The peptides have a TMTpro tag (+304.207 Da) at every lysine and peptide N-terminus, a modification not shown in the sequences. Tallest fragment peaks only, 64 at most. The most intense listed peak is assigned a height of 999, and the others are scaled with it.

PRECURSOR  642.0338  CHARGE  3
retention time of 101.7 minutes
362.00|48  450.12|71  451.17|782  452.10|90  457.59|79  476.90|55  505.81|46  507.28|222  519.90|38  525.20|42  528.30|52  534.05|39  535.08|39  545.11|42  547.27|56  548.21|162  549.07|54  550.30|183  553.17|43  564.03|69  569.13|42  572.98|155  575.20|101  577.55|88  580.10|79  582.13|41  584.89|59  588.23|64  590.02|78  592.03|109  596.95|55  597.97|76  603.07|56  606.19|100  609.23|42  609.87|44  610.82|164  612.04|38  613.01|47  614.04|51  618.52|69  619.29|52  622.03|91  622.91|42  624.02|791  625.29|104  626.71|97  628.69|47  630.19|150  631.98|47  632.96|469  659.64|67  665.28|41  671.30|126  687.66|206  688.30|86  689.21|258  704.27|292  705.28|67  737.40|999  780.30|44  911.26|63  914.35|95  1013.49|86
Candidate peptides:
1) GGWVPLVMDDVK | high, 99%
Chemical formula: C76[13C]14H144N16[15N]4O23S | Precursor mass error: +0.6 ppm | Explained intensity: 45% | Bond coverage: 7 of 11 | Observed mass: 1923.080 Da
Labelled peaks:
362.00|48[unassigned]  450.12|71[unassigned]  451.17|782[y1]  452.10|90[y1 isotope]  457.59|79[unassigned]  476.90|55[unassigned]  505.81|46[y6++]  507.28|222[b7++]  519.90|38[unassigned]  525.20|42[unassigned]  528.30|52[unassigned]  534.05|39[unassigned]  535.08|39[unassigned]  545.11|42[unassigned]  547.27|56[unassigned]  548.21|162[unassigned]  549.07|54[unassigned]  550.30|183[y2]  553.17|43[unassigned]  564.03|69[unassigned]  569.13|42[unassigned]  572.98|155[b8++]  575.20|101[unassigned]  577.55|88[unassigned]  580.10|79[unassigned]  582.13|41[unassigned]  584.89|59[unassigned]  588.23|64[unassigned]  590.02|78[unassigned]  592.03|109[unassigned]  596.95|55[unassigned]  597.97|76[unassigned]  603.07|56[unassigned]  606.19|100[unassigned]  609.23|42[unassigned]  609.87|44[unassigned]  610.82|164[y8++]  612.04|38[unassigned]  613.01|47[unassigned]  614.04|51[unassigned]  618.52|69[unassigned]  619.29|52[unassigned]  622.03|91[unassigned]  622.91|42[unassigned]  624.02|791[unassigned]  625.29|104[unassigned]  626.71|97[unassigned]  628.69|47[unassigned]  630.19|150[b9++]  631.98|47[unassigned]  632.96|469[unassigned]  659.64|67[unassigned]  665.28|41[y3]  671.30|126[unassigned]  687.66|206[b10++]  688.30|86[unassigned]  689.21|258[unassigned]  704.27|292[b4]  705.28|67[b4 isotope]  737.40|999[b11++]  780.30|44[y4]  911.26|63[unassigned]  914.35|95[b6]  1013.49|86[b7]

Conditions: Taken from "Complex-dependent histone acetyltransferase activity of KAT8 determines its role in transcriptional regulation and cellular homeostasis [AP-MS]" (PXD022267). The sample originates from Homo sapiens. Recorded for this sample: strain: THP-1; material: cells, anti-FLAG immunoprecipitate; treatment: anti-FLAG pull-down; mixed bait: parental, FLAG-KANSL2, FLAG-KANSL3, FLAG-KAT8. The proteins had been digested by trypsin. Spectra from Orbitrap Fusion Lumos, fragmentation method CID. Fragment tolerance: 0.5 m/z.